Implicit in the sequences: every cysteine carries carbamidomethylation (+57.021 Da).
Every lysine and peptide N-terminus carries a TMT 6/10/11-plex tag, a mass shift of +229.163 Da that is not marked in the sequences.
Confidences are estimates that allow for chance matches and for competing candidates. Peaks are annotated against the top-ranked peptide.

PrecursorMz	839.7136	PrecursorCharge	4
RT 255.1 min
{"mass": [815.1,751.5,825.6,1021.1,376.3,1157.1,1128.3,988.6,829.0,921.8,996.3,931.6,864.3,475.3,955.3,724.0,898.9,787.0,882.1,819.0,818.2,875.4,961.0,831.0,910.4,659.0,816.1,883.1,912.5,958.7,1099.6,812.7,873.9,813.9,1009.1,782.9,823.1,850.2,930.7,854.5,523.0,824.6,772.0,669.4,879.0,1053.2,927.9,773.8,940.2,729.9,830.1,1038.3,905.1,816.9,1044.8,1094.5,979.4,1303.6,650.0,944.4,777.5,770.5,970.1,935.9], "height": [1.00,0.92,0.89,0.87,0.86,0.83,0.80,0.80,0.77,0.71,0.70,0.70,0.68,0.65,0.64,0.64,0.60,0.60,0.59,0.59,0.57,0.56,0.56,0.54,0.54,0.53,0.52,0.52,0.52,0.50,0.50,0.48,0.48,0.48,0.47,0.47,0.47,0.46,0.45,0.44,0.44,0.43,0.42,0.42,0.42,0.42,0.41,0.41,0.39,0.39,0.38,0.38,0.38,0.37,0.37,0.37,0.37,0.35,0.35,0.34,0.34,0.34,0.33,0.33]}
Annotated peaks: 376.3 [y(1)], 475.3 [y(2)], 751.5 [y(4)], 921.8 [y(6)], 1099.6 [y(18)++], 1128.3 [y(19)++], 1157.1 [y(20)++], 669.4 [b(4)], 931.6 [b(6)], 1044.8 [b(7)], 996.3 [b(17)++], 1303.6 [b(23)++]
Proposed sequence: NVLIFDLGGGTFDVSILTIDDGIFEVK, 0.90
Chemical formula: C150[13C]8H249N31[15N]2O46 | Mass error: -3.4 ppm | Backbone bonds with an ion: 10 of 26 | Source protein: Heat shock 70 kDa protein 1B (Hspa1b, P0DMW1) | Observed mass: 3354.825 Da

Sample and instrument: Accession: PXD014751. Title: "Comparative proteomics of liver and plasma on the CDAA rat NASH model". Organism(s): Rattus norvegicus. Rats were fed a choline-deficient L-amino acid-defined (CDAA) diet with cholesterol to induce NASH or a choline-supplemented (CSAA) control diet, and liver and plasma were profiled by TMT proteomics at 12 weeks to find fibrosis-predictive plasma biomarkers. Healthy and diseased animals were distributed equally across TMT plexes, and the results were integrated with liver RNA-Seq and histology. Digestion enzyme: trypsin. Tandem mass spectra were obtained on Orbitrap Fusion Lumos by means of CID fragmentation. The fragment scans are low resolution (about ±0.5 m/z).